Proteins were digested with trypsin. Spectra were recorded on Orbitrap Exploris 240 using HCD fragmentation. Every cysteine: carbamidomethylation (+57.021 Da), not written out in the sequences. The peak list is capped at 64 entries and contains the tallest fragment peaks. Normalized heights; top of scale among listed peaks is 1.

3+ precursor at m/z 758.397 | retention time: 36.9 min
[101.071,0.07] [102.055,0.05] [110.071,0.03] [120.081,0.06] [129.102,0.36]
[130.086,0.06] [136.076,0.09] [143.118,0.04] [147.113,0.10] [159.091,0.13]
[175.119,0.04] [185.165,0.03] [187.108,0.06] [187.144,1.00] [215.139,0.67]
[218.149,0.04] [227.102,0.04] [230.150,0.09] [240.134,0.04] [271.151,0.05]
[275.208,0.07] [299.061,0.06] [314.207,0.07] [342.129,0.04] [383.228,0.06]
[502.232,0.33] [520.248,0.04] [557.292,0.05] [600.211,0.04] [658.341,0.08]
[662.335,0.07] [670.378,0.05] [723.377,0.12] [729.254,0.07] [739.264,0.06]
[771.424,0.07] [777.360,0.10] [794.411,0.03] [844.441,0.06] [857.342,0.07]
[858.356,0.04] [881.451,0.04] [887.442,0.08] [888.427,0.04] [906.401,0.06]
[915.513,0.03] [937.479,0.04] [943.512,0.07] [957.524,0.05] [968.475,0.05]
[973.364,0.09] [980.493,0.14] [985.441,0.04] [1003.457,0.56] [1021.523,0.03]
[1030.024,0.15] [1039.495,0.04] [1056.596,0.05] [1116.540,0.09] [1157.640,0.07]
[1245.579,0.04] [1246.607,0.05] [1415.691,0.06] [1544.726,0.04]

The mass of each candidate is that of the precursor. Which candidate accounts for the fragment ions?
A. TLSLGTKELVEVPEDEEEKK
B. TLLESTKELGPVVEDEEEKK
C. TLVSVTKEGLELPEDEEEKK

Candidate C.

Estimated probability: 99%
What each peak is: 102.055 immonium E; 129.102 y1-H2O; 130.086 y1-NH3; 147.113 y1; 187.108 internal VS; 187.144 a2; 215.139 b2; 227.102 internal PE; 230.150 internal TK; 275.208 y2; 314.207 b3; 342.129 internal PED; 383.228 b4-H2O; 502.232 y8^2; 600.211 internal PEDEE; 662.335 y5; 729.254 internal PEDEEE; 777.360 y6; 887.442 y15^2; 906.401 y7; 915.513 b9; 980.493 y17^2; 985.441 y8-H2O; 1003.457 y8; 1030.024 y18^2; 1116.540 y9; 1157.640 b11; 1245.579 y10; 1415.691 y12; 1544.726 y13